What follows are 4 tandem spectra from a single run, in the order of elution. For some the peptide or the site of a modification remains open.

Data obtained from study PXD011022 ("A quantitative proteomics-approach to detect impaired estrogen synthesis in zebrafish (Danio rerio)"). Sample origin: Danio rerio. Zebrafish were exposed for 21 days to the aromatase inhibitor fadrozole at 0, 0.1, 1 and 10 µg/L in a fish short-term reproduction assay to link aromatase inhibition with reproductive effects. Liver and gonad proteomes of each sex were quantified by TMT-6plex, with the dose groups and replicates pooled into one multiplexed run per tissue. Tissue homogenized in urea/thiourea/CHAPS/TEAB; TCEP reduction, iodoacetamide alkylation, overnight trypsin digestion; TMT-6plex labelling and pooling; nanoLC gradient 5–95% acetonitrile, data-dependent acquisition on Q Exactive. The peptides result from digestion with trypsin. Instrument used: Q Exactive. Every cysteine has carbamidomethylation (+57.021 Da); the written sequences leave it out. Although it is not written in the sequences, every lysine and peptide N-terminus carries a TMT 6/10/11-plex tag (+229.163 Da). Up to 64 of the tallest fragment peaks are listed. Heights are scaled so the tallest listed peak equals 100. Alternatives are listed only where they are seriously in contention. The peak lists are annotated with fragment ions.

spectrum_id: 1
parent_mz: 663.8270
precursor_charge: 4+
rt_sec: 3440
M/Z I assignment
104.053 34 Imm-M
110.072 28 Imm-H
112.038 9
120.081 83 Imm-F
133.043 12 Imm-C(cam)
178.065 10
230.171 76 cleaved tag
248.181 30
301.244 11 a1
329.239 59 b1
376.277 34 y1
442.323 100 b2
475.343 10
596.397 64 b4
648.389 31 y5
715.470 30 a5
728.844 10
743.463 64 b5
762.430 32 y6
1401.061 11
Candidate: VIPGFMCQGGDFTNHNGTGGK, high

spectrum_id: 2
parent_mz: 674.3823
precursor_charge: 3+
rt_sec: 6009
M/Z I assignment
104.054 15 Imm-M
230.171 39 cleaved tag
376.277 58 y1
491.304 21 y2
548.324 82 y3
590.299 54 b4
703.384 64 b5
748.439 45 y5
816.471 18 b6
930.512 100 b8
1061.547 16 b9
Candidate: SDASILGGMIVSIGDK, very high

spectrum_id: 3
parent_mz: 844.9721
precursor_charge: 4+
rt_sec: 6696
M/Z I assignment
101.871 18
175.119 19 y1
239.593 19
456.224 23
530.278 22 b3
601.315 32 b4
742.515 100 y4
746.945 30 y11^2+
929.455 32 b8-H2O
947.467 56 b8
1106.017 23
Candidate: EGNASGTTLLDALDAILPPSRPTDKPLR, low

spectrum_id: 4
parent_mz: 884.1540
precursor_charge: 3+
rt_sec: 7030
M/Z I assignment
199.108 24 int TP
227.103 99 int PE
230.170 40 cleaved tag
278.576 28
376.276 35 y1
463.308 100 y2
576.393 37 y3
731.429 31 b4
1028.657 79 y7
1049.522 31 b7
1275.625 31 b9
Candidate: TWTLCGTPEYLAPEIILSK, high